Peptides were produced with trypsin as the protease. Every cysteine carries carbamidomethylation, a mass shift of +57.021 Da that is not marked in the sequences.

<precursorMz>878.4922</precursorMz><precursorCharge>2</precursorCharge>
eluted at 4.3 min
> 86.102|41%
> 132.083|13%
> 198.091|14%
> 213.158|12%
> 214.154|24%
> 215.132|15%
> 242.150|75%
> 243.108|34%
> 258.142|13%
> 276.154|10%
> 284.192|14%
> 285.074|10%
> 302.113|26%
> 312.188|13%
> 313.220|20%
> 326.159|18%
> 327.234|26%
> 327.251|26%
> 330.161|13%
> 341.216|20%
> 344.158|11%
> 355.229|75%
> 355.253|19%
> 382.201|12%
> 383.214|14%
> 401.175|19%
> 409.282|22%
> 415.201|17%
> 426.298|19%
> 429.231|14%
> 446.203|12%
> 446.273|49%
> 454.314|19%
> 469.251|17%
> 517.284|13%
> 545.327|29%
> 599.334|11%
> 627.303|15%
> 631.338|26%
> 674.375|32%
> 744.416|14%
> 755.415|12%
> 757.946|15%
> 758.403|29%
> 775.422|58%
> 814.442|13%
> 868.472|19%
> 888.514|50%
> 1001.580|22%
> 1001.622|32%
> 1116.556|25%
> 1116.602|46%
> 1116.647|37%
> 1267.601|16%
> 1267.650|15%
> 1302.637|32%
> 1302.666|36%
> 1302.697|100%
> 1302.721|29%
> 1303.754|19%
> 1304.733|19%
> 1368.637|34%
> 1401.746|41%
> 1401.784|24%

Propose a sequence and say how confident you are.
AGILVWDLITEVNGKK
P(correct): 99%
Lower-ranked matches: none close

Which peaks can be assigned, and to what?
a3 (214.154), b3 (242.150), b4 (355.229), y4 (446.273), y6 (674.375), b7 (755.415), y13²⁺ (757.946), y7-NH3 (758.403), y7 (775.422), y8 (888.514), y9 (1001.580), y10 (1116.647), y11 (1302.697), y12 (1401.784)

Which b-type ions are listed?
b3, b4 and b7.